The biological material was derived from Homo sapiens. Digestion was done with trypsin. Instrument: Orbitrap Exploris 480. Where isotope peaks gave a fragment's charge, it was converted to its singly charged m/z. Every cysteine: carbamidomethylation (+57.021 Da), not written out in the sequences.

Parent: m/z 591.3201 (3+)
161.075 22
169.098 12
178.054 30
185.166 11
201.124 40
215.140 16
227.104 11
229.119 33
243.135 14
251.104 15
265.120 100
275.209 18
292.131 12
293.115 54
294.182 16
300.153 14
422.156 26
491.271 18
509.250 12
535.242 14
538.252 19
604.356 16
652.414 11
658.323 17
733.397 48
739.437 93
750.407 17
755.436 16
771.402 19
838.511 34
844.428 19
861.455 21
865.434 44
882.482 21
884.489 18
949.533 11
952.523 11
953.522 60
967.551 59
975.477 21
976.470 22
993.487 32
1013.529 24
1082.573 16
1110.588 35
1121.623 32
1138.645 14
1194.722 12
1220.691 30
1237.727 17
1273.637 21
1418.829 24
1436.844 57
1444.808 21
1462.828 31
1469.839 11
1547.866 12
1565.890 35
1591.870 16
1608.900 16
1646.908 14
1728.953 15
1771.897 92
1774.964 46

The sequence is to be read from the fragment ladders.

The precursor ion (m/z 591.3201, charge 3+) has a neutral mass of 1770.938 Da.

y series, reading in from the C-terminus, initial value water plus a proton (19.018):
y2 275.209: +256.191 = a mass that would fit K + K
y(n) 652.414: +377.205 = residues not identified by this step
y(n) 739.437: +87.023 = S
y(n) 838.511: +99.074 = V
y(n) 967.551: +129.040 = E
y(n) 1138.645: +171.094 = K(+43.01)
y(n) 1237.727: +99.082 = V
y(n) 1608.900: +371.173 = residues not identified by this step
Mass difference, last y ion to MH+: 163.05 = Y

b ladder, read from the N-terminal end, beginning with a proton (1.007):
b2 293.115: +292.108 = perhaps E + Y (order unknown)
b3 422.156: +129.041 = E
b4 535.242: +113.086 = L/I

From b 293.115, y 1608.900 and the neutral mass: 129.06 = E

From these steps alone: YEELVK[+43.0058]EVS[377.205][256.191]. Each L may be isoleucine.

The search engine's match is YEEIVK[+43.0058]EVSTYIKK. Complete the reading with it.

TYI accounts for the 377.205 gap (calc. 377.195).
KK accounts for the 256.191 gap (calc. 256.190).
Calculated mass 1770.940 Da; observed 1770.938 Da.

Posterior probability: 90%
What each peak is: 265.120 [a(2)]; 739.437 [y(6)]; 967.551 [y(8)]; 293.115 [b(2)]; 838.511 [y(7)]; 1121.623 [y(9)-17]; 1462.828 [y(12)-17]; 1220.691 [y(10)-17]; 422.156 [b(3)]; 275.209 [y(2)]; 1237.727 [y(10)]; 1608.900 [y(13)]; 1591.870 [y(13)-17]; 1138.645 [y(9)]; 535.242 [b(4)]; 949.533 [y(8)-18]; 652.414 [y(5)]